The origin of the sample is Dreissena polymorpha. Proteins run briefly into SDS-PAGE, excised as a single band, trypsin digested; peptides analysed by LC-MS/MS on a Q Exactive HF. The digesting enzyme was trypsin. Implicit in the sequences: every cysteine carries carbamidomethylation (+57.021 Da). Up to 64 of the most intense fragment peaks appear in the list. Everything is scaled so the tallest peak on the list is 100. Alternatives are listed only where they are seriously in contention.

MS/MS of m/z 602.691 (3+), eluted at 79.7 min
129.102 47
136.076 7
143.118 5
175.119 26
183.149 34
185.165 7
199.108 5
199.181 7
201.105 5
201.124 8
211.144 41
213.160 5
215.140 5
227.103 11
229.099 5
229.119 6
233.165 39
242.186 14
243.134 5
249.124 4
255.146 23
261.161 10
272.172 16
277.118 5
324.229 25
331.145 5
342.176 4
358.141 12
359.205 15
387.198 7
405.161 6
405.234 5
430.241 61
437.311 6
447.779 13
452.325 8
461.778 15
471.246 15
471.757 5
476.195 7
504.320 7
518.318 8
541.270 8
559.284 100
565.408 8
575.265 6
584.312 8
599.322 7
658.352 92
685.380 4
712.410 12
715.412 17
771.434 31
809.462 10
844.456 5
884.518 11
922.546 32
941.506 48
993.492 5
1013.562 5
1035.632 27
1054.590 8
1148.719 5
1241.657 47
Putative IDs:
1. IPLLKPMELLVEASPR (0.99)
Modified residues: none
Formula: C83H144N20O22S
Theoretical neutral mass: 1805.0485 Da
Backbone bonds with an ion: 13 of 15
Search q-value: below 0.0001
Protein match: Serine/threonine-protein phosphatase 2A 55 kDa regulatory subunit B (DPMN_098392, A0A9D4LEL6)
Protein positions: 197-212
Neutral mass: 1805.051 Da
Order not fixed by the main ion series: I1-P2, P6-M7
Peak annotations:
y1 +R	175.12
y2 +P	272.17
y3 +S	359.21
y4 +A	430.24
y5 +E	559.28
y6 +V	658.35
y7 +L	771.43
y8 +L	884.52
y9 +E	1013.56
y11 +PM	1241.66
y12^2+ +K	685.38
b2 +IP	211.14
b3 +L	324.23
b4 +L	437.31
b5 +K	565.41
b8 +PME	922.55
b8^2+	461.78
b9 +L	1035.63
b9^2+	518.32
b10 +L	1148.72
y2-17	255.15
y3-17	342.18
y5-18	541.27
a2	183.15
int(LV-28)	185.17
int(PM-28)	201.11
int(VE-28)	201.12
int(LV)	213.16
int(EL-28)	215.14
int(PM)	229.10
int(VE)	229.12
int(LK)	242.19
int(EL)	243.13
int(PME)	358.14
int(PLLK)	452.33
int(PMELL)	584.31